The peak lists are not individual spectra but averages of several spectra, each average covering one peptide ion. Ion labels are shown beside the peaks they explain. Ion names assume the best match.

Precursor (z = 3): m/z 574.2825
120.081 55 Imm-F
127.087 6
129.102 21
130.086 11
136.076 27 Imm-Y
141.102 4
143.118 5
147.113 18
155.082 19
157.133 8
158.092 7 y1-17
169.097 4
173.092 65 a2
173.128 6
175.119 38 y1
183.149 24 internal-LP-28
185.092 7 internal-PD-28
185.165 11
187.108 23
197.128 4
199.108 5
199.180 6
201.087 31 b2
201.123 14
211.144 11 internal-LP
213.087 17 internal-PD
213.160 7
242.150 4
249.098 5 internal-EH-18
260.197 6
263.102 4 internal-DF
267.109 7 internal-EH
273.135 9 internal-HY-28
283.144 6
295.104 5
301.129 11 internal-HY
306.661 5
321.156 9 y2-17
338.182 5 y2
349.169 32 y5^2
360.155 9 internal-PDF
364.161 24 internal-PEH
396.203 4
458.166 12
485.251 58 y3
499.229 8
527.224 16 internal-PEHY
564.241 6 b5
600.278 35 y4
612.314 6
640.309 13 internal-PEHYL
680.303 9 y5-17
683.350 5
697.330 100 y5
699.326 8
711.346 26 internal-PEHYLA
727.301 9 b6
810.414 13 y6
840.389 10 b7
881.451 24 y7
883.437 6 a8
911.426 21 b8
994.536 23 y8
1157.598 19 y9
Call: AEPEHYLALPDFYR
Reliability: 99%
Competing matches: none
PTMs: none; Calculated mass: 1719.8257 Da; Share of listed intensity explained: 76%; Source protein: Methionine aminotransferase (ybdL, P77806); Taxon: Escherichia coli; Residues whose order the peaks leave open: A1-E2, P3-H5

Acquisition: This one is from Escherichia coli. Spectra were acquired by HCD fragmentation.